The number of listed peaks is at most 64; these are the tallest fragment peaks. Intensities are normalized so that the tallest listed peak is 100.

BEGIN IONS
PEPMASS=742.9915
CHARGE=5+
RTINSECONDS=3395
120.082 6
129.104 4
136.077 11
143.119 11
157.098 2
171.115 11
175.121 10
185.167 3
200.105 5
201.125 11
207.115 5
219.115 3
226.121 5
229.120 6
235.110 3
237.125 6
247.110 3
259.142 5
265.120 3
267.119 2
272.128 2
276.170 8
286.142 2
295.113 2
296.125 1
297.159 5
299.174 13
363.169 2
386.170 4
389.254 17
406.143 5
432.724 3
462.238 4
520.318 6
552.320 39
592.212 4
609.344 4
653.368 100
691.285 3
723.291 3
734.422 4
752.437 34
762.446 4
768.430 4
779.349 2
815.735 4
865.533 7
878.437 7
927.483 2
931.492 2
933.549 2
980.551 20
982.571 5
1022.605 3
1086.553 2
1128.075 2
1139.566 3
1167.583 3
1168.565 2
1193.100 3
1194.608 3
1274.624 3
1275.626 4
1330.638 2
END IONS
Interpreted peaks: 175.121 y1 +R | 276.170 y2 +T | 389.254 y3 +I | 552.320 y4 +Y | 653.368 y5 +T | 752.437 y6 +V | 980.551 y8 +DL | 171.115 b2 +VA | 299.174 b3 +Q | 462.238 b4 +Y | 779.349 b7 +MAD | 259.142 y2-NH3 | 734.422 y6-H2O | 143.119 a2 | 129.104 internal GV-CO | 157.098 internal GV | 200.105 internal AQ | 201.125 internal VT | 229.120 internal DL | 237.125 internal TY-CO | 247.110 internal TY-H2O | 265.120 internal TY | 267.119 internal YM-CO | 272.128 internal GVD | 286.142 internal ADV | 295.113 internal YM | 363.169 internal AQY | 386.170 internal NGVD | 136.077 Imm-Y
Peptide: VAQYMADVLEDSKDKVQENLLANGVDLVTYITR
Probability: 0.90
Elemental formula: C162H264N42O55S
Calculated mass: 3709.8873 Da
Mass error: +9.1 ppm
Backbone bonds with an ion: 11 of 32
Protein match: V-type proton ATPase subunit C 1 (ATP6V1C1, P21283)
Residues: 72-104
Observed mass: 3709.921 Da

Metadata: Sample origin: Homo sapiens. Digestion of the proteins employed trypsin. Precursor fragmentation: HCD.